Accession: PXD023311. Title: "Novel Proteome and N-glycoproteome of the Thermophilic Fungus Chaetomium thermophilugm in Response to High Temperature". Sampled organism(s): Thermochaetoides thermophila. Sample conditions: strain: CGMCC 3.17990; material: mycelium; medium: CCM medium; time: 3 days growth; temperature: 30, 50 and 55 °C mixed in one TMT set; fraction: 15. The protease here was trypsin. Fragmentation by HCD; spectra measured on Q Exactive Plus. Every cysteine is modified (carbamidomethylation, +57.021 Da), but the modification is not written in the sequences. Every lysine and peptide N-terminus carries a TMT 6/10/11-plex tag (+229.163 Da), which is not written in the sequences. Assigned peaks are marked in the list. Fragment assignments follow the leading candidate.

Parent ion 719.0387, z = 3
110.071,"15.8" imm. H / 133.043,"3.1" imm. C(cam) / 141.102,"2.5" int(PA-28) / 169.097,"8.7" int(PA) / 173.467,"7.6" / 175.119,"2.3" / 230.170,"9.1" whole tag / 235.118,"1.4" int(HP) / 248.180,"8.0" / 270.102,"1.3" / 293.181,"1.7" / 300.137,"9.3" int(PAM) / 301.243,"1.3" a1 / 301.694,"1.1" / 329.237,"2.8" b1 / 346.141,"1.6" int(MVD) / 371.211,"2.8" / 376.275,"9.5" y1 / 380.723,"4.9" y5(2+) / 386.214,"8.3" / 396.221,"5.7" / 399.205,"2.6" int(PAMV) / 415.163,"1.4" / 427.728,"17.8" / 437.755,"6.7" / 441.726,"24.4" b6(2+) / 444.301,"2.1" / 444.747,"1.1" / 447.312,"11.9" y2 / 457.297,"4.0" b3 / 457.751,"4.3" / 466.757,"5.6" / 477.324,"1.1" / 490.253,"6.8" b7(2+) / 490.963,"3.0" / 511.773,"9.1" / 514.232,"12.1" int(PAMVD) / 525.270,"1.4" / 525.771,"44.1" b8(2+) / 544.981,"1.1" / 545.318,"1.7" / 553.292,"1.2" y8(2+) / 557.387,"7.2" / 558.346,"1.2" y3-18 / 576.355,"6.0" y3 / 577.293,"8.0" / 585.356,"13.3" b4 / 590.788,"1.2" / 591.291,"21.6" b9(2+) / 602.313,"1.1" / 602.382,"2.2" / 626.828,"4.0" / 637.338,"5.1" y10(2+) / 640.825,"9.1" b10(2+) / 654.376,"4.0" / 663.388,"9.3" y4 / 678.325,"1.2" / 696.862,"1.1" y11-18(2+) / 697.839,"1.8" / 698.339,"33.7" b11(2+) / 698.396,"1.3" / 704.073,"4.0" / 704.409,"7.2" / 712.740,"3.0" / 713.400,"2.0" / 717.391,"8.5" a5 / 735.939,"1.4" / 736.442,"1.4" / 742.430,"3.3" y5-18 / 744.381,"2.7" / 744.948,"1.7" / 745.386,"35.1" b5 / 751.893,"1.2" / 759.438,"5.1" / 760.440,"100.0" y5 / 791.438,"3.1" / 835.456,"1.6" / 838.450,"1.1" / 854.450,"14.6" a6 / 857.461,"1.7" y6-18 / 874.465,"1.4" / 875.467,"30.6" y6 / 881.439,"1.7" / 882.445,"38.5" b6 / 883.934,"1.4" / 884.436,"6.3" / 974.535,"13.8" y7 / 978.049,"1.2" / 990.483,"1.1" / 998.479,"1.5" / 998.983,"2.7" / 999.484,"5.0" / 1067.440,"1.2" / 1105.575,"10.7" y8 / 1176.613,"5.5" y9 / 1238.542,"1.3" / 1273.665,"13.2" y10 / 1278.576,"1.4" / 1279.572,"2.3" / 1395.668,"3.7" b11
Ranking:
1. VGAQCHPAMVDPSEAK 99%
Modifications: only the fixed ones
Elemental formula: C86[13C]8H153N23[15N]2O28S2
Calculated mass: 2154.0967 Da
Error: -1.1 ppm
Bond coverage: 14 of 15
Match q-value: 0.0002
Taxon: Chaetomium thermophilum
Observed mass: 2154.094 Da
Residues whose order the peaks leave open: G2-A3